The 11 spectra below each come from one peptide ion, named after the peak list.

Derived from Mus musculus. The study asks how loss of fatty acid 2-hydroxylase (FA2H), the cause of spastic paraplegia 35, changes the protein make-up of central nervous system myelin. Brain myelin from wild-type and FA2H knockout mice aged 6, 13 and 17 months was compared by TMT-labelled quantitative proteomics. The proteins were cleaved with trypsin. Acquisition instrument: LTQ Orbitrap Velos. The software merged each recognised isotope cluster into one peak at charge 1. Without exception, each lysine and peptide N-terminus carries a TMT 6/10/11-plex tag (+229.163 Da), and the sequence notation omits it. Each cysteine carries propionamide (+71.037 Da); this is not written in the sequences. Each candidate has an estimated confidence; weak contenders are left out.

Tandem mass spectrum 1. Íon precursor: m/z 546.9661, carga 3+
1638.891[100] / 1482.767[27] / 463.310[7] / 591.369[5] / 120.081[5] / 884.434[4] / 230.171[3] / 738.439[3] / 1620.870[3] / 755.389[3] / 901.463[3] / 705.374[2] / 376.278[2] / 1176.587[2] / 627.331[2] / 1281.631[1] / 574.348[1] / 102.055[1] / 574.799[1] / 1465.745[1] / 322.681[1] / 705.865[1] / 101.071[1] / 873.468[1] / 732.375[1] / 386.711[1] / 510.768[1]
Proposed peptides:
  EREQEFQSK: almost certain
Peaks accounted for:
imm Q	101.071
imm E	102.055
imm F	120.081
intact tag	230.171
b3++	322.681
y1	376.278
b4++	386.711
y2	463.310
y3-NH3	574.348
y3	591.369
b3-NH3	627.331
y4	738.439
b4-NH3	755.389
a5	873.468
b5-NH3	884.434
b5	901.463
b7	1176.587
precursor	1638.891

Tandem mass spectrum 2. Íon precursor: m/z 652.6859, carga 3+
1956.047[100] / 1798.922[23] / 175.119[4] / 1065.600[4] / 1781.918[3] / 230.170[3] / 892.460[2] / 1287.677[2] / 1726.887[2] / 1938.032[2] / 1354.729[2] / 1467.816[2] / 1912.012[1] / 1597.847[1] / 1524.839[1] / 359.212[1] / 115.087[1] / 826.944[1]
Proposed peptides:
  EFSKDTSTIGQER: highly likely
Peaks accounted for:
y1	175.119
intact tag	230.170
b1	359.212
b11++	826.944
b5	1065.600
b8	1354.729
b9	1467.816
b10	1524.839
y12	1597.847
b12	1781.918
precursor	1956.047

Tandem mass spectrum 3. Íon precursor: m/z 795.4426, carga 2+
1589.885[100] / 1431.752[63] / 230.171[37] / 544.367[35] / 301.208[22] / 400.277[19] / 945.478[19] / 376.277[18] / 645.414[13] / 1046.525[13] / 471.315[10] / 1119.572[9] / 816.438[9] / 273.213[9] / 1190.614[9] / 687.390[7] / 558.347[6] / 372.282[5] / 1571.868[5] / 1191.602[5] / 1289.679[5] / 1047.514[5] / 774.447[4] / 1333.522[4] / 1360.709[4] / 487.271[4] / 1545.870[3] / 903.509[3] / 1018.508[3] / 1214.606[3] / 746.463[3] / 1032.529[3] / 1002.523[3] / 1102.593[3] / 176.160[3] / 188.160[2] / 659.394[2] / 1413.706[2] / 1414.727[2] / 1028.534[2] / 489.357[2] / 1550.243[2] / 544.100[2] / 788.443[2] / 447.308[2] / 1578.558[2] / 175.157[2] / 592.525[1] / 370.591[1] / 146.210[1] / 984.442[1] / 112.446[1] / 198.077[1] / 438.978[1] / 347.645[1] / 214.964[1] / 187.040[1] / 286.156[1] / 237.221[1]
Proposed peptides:
  AVASEEETPAK: almost certain
Peaks accounted for:
intact tag	230.171
a1	273.213
b1	301.208
a2	372.282
y1	376.277
b2	400.277
y2	447.308
b3	471.315
y3	544.367
b4	558.347
y4	645.414
a5	659.394
b5	687.390
b6	816.438
y6	903.509
b7	945.478
b8	1046.525
y8	1119.572
y9	1190.614
b10	1214.606
y10	1289.679
precursor	1589.885

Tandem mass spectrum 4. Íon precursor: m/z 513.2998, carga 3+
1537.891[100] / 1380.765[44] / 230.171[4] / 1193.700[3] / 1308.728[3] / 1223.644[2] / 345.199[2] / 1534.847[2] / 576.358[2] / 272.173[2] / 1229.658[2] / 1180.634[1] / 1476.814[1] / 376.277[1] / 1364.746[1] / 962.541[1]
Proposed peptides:
  DMKEAEK: highly likely
Peaks accounted for:
intact tag	230.171
b1	345.199
y1	376.277
y3	576.358
b4	962.541
y6	1193.700
precursor	1537.891

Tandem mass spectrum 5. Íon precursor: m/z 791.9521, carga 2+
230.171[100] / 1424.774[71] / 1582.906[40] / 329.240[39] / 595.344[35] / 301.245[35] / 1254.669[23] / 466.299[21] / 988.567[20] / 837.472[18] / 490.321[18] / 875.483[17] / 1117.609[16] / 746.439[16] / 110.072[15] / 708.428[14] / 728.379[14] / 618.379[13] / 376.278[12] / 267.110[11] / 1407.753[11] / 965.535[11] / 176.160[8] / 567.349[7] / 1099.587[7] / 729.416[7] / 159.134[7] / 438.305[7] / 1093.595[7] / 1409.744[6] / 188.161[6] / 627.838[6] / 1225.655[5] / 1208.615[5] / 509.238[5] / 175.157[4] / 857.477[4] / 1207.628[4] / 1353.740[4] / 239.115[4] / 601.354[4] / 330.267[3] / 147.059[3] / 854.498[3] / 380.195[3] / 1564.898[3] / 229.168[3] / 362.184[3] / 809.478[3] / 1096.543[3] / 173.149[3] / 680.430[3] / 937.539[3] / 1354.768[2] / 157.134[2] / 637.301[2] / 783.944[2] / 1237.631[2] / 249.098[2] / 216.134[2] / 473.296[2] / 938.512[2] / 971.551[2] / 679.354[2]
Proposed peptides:
  VHELEQQNK: almost certain
Peaks accounted for:
imm H	110.072
intact tag	230.171
int HE-CO	239.115
int HE-H2O	249.098
int HE	267.110
a1	301.245
b1	329.240
int HEL-H2O	362.184
y1	376.278
int HEL	380.195
a2	438.305
b2	466.299
y2-NH3	473.296
y2	490.321
int HELE	509.238
a3	567.349
b3	595.344
y3-NH3	601.354
y3	618.379
y8++	627.838
a4	680.430
b4	708.428
y4-NH3	729.416
y4	746.439
a5	809.478
b5	837.472
y5-H2O	857.477
y5	875.483
a6	937.539
b6	965.535
y6	988.567
b7	1093.595
y7	1117.609
b8	1207.628
y8	1254.669
precursor	1582.906

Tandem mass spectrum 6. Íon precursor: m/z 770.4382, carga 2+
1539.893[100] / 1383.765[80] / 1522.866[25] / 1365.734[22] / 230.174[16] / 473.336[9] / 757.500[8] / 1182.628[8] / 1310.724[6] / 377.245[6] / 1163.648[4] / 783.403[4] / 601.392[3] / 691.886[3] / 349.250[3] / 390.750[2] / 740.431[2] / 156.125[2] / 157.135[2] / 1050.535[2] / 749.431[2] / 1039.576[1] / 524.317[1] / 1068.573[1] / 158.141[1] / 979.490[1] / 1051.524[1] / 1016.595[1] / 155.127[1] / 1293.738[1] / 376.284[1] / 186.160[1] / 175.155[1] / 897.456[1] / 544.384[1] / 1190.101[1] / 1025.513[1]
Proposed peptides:
  FFSGDRGAPK: highly likely
Peaks accounted for:
intact tag	230.174
a1	349.250
y1	376.284
b1	377.245
y2	473.336
b2	524.317
y3	544.384
y4	601.392
y5	757.500
b5	783.403
b7-NH3	979.490
y8	1016.595
b8-NH3	1050.535
y9	1163.648
precursor	1539.893

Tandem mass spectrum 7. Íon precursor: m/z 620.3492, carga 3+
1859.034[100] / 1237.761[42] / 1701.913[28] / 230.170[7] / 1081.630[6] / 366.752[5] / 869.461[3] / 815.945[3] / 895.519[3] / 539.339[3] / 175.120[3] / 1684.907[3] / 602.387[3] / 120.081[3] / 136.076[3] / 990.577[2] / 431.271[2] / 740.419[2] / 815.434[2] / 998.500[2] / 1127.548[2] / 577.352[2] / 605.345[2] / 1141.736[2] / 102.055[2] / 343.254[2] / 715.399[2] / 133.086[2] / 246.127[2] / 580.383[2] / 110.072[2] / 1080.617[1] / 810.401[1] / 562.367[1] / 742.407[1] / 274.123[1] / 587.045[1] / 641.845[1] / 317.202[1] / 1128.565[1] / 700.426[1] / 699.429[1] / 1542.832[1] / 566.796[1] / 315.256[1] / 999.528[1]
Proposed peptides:
  SIFYEEEISKR: highly likely
Peaks accounted for:
imm E	102.055
imm F	120.081
imm Y	136.076
y1	175.120
intact tag	230.170
b1	317.202
y4++	366.752
y5++	431.271
b3	577.352
y3-NH3	602.387
y8++	641.845
b4	740.419
b5	869.461
y6	990.577
b6	998.500
b7	1127.548
y10	1542.832
b10	1684.907
precursor	1859.034

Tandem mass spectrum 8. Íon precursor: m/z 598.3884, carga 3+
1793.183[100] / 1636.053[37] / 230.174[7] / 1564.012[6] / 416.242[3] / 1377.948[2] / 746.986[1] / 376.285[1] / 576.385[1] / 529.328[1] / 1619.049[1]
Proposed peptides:
  ADIKKCK: highly likely
Peaks accounted for:
b2	416.242
b3	529.328
y6++	746.986
y5	1377.948

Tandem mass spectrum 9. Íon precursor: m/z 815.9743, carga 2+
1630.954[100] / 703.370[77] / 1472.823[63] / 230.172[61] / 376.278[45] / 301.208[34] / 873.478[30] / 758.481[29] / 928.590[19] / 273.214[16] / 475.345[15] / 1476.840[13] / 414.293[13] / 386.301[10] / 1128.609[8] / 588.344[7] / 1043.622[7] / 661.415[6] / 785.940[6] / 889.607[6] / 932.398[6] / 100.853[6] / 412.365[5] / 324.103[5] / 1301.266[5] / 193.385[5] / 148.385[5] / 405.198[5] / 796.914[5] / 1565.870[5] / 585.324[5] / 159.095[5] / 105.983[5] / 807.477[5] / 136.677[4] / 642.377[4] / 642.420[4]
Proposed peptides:
  ALCDLGPWVK: almost certain
Peaks accounted for:
imm W	159.095
intact tag	230.172
a1	273.214
b1	301.208
y1	376.278
a2	386.301
b2	414.293
y2	475.345
b3	588.344
b4	703.370
y4	758.481
precursor-NH3++	807.477
b6	873.478
y6	928.590
y7	1043.622
precursor	1630.954

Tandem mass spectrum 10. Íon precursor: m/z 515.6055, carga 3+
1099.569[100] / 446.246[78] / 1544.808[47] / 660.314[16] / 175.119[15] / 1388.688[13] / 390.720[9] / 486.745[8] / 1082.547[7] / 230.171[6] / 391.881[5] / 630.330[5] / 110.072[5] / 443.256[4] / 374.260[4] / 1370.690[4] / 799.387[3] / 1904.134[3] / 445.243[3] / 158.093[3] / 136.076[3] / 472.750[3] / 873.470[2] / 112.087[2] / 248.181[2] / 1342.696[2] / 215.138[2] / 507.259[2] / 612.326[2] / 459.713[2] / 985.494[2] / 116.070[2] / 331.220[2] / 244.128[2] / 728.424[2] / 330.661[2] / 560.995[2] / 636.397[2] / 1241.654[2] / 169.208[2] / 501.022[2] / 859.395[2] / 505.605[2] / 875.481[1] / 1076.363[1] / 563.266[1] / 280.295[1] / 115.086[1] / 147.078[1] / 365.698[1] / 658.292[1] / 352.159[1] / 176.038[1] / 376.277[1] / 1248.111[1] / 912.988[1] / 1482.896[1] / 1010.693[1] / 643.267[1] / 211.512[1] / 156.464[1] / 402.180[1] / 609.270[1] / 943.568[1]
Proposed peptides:
  TDPSVRPMQER: almost certain
Peaks accounted for:
imm R-NH3	112.087
y1-NH3	158.093
y1	175.119
intact tag	230.171
y5++	330.661
b1	331.220
b6++	443.256
b2	446.246
y4	563.266
b4-H2O	612.326
b4	630.330
y5	660.314
y6-NH3	799.387
y8-NH3	985.494
y9-NH3	1082.547
y9	1099.569
b9	1241.654
a10	1342.696
b10	1370.690
precursor	1544.808

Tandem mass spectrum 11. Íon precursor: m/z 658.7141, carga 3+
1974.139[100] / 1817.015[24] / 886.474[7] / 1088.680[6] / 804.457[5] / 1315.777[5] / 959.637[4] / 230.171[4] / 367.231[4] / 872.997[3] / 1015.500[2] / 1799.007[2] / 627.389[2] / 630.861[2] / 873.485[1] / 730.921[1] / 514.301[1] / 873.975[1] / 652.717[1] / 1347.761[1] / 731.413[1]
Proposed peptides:
  HFISGDEPKEK: almost certain
Peaks accounted for:
intact tag	230.171
b1	367.231
b2	514.301
b3	627.389
y7++	630.861
precursor-H2O+++	652.717
y9++	730.921
y10++	804.457
b6	886.474
y4	959.637
b7	1015.500
y5	1088.680
y8	1347.761
precursor	1974.139